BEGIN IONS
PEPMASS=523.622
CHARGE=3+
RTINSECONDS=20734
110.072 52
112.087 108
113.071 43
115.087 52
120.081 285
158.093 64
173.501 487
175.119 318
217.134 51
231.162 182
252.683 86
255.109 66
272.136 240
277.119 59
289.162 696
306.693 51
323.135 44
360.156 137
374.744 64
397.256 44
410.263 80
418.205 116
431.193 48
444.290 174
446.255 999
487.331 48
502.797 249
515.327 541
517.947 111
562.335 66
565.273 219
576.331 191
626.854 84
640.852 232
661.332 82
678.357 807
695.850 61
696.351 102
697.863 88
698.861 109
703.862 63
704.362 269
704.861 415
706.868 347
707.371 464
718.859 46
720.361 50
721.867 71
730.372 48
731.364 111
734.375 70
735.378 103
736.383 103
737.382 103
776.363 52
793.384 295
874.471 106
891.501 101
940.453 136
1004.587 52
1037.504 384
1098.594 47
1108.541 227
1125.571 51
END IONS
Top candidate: (tmtpro)-RAPFDLFENR, 99%
Calculated mass: 1567.8432 Da
Intensity explained: 63%
Backbone bonds with an ion: 9 of 9
Protein match: Heat shock protein HSP 90-alpha (Hsp90aa1, P07901)
Residues: 347-356
Taxon: Mus musculus
Fragment matches: 175.119 -> y1, 289.162 -> y2, 418.205 -> y3, 565.273 -> y4, 678.357 -> y5, 793.384 -> y6, 940.453 -> y7, 1037.504 -> y8, 1108.541 -> y9, 231.162 -> b1^2, 891.501 -> b5, 446.255 -> b5^2, 1004.587 -> b6, 502.797 -> b6^2, 576.331 -> b7^2, 640.852 -> b8^2, 158.093 -> y1-NH3, 272.136 -> y2-NH3, 661.332 -> y5-NH3, 776.363 -> y6-NH3, 515.327 -> b2-NH3, 306.693 -> b3-NH3^2, 874.471 -> b5-NH3, 517.947 -> precursor-NH3^3, 277.119 -> int(FE), 360.156 -> int(PFD), 431.193 -> int(APFD), 112.087 -> Imm-R-NH3, 120.081 -> Imm-F

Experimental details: The sample comes from Mus musculus. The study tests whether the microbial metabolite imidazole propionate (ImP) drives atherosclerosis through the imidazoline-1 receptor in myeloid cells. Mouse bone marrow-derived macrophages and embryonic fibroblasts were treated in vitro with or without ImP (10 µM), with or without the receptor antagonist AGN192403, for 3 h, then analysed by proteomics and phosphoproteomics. Enzyme used for proteolysis: trypsin. Recorded with HCD fragmentation (instrument: Orbitrap Fusion).